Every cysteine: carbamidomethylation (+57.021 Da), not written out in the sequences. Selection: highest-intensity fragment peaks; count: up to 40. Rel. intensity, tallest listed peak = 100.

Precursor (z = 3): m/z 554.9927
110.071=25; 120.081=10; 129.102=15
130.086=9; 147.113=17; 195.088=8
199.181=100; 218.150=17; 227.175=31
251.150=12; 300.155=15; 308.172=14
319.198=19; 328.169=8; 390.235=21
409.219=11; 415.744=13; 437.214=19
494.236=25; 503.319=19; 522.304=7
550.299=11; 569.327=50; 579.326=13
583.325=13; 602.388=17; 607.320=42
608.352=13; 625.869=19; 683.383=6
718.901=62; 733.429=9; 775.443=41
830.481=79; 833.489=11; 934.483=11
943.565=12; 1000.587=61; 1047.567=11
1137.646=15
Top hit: ILADIHGLPMVIATAK 99%
Chemical formula: C76H131N19O20S
Calculated monoisotopic mass: 1661.9538 Da
Cleavages seen: 15 of 15
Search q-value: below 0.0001
Taxon: Sulfurospirillum multivorans
Precursor neutral mass: 1661.956 Da
Residues the ladder does not order: none
Ion assignments: 147.113 = y1, 218.150 = y2, 319.198 = y3, 390.235 = y4, 503.319 = y5, 602.388 = y6, 733.429 = y7, 830.481 = y8, 415.744 = y8^2+, 943.565 = y9, 1000.587 = y10, 1137.646 = y11, 569.327 = y11^2+, 625.869 = y12^2+, 683.383 = y13^2+, 718.901 = y14^2+, 775.443 = y15^2+, 227.175 = b2, 833.489 = b8, 129.102 = y1-18, 130.086 = y1-17, 199.181 = a2, 195.088 = int HG, 251.150 = int IH, 300.155 = int LAD, 308.172 = int IHG, 328.169 = int PMV, 437.214 = int ADIH, 110.071 = immonium H

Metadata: Organisms in this study: Sulfurospirillum multivorans and Sulfurospirillum cavolei NBRC 109482. Sample details: material: cells; extract: crude extract, short SDS gel cleanup. The proteins had been digested by trypsin. Which instrument and fragmentation? Orbitrap Fusion and HCD.